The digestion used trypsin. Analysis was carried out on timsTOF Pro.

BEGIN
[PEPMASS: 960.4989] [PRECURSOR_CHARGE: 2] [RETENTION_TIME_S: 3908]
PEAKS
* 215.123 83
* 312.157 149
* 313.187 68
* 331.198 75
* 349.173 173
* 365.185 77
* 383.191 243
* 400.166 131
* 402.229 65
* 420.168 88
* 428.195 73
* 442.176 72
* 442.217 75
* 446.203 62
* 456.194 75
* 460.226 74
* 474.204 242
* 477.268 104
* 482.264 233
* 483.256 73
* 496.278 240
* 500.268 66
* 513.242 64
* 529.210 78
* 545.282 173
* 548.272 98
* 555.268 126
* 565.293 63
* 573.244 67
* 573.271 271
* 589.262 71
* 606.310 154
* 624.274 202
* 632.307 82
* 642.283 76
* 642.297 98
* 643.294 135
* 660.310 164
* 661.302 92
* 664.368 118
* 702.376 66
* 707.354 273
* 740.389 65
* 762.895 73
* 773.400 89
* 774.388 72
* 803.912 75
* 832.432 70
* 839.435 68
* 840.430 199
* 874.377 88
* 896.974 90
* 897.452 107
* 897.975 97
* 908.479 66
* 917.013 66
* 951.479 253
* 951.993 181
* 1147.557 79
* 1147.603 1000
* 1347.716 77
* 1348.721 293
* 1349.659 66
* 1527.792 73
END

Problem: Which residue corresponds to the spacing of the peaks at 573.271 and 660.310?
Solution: With a residue mass of 87.032, serine (S) matches the gap of 87.039.

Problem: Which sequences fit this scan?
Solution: ELAC[+57.0215]VSLPVMITEKDSK - 0.99

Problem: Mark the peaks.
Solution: 349.17 (y3), 456.19 (b4-H2O), 460.23 (C[+57.0215]VSL internal), 474.20 (b4), 477.27 (y4), 555.27 (b5-H2O), 565.29 (y10-H2O++), 573.27 (b5), 606.31 (y5), 632.31 (a6), 642.30 (b6-H2O), 660.31 (b6), 707.35 (y6), 773.40 (b7), 803.91 (y14++), 839.44 (y15++), 951.48 (y8), 951.99 (prec-NH3++), 1147.60 (y10), 1347.72 (y12)

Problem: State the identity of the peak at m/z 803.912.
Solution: The annotation at m/z 803.912 is y14++, which stands for the last 14 residues (CVSLPVMITEKDSK), charge 2+.